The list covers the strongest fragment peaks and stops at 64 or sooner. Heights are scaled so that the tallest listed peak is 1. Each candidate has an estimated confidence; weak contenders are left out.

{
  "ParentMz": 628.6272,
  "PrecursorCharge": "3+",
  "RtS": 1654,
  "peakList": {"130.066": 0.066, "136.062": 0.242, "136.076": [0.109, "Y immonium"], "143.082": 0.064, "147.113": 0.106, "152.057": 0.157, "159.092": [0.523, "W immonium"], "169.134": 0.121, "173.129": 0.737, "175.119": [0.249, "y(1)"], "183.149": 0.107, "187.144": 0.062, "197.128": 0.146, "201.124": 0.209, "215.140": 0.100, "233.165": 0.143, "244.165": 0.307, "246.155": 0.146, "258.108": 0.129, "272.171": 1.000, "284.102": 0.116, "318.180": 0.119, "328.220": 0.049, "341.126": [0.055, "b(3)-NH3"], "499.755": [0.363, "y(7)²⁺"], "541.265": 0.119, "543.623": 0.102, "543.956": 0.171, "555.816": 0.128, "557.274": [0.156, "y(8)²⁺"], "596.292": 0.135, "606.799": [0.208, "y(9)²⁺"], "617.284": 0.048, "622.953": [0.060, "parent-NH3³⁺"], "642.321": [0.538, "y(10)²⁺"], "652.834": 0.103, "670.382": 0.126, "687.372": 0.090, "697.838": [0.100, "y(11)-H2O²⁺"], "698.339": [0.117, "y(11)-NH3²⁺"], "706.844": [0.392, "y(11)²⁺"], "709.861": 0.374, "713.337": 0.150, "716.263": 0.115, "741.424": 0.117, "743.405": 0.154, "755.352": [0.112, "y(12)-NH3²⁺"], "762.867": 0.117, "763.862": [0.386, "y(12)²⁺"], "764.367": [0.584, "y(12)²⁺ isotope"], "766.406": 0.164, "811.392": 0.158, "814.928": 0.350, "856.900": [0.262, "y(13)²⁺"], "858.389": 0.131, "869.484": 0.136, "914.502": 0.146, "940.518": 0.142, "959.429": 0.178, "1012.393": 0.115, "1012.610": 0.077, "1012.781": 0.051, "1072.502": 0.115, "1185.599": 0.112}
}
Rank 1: GNWNEAVDYFREVER
Estimated probability: 99%
Modifications: none
Formula: C83H118N24O27
Calculated monoisotopic mass: 1882.8598 Da
Mass error: -0.0 ppm
Bond coverage: 8 of 14
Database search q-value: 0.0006
Measured neutral mass: 1882.860 Da

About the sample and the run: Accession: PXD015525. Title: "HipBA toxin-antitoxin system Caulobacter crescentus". Source organism: Caulobacter vibrioides NA1000. Conditions of this sample: strain: NA1000; material: cells; genotype: wild type; time: exponential phase; medium: PYE; extract: SCX fraction, IMAC phosphopeptide enrichment. Proteolysis: trypsin. These are HCD spectra acquired on Q Exactive.